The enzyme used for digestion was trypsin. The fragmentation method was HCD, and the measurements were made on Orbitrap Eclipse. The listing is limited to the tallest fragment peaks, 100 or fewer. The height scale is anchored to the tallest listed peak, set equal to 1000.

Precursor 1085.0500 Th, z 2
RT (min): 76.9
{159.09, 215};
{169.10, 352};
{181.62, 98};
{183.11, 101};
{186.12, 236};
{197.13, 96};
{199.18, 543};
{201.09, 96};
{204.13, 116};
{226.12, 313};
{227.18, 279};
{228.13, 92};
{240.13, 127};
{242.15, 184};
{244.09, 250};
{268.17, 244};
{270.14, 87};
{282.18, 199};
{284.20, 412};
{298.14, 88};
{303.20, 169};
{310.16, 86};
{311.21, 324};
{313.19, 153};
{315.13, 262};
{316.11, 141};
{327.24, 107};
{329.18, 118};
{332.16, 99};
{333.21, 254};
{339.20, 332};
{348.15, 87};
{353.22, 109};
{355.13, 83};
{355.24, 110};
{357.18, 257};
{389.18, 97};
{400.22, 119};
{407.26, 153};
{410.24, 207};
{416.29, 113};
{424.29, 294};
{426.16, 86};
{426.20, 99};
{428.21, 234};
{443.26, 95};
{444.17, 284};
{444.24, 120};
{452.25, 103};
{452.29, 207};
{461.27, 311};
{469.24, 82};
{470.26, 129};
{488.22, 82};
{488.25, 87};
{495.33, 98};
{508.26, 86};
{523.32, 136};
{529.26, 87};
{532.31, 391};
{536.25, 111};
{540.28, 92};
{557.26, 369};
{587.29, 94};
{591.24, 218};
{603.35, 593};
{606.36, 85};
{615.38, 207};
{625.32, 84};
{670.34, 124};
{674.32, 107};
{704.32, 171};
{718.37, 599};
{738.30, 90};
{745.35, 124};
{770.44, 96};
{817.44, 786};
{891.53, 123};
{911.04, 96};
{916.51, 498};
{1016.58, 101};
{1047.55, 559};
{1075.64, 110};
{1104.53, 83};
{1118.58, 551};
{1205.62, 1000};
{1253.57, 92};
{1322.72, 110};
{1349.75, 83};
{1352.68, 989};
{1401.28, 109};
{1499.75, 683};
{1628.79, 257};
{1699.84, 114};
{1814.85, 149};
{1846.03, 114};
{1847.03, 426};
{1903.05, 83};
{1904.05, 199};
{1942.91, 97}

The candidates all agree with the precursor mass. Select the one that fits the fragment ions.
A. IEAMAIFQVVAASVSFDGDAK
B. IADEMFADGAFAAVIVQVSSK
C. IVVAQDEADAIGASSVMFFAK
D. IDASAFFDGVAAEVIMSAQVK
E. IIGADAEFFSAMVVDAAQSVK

The answer is E. Matched b and y fragment ions: 0 for A, 0 for B, 0 for C, 1 for D and 22 for E.

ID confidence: very strong
Interpreted peaks:
199.18	a2
201.09	internal-AE
227.18	b2
242.15	internal-IGA
244.09	internal-GAD
284.20	b3
315.13	internal-GADA
316.11	internal-DAE
327.24	a4
333.21	y3
348.15	internal-AEF
355.24	b4
357.18	internal-IGAD
389.18	internal-SAMV
443.26	y4-H2O
444.24	y4-NH3
452.25	b5-H2O
461.27	y4
470.26	b5
532.31	y5
603.35	y6
670.34	b7
718.37	y7
817.44	y8
916.51	y9
1047.55	y10
1104.53	b11-H2O
1118.58	y11
1205.62	y12
1253.57	b12
1352.68	y13
1499.75	y14
1628.79	y15
1699.84	y16
1814.85	y17
1942.91	y19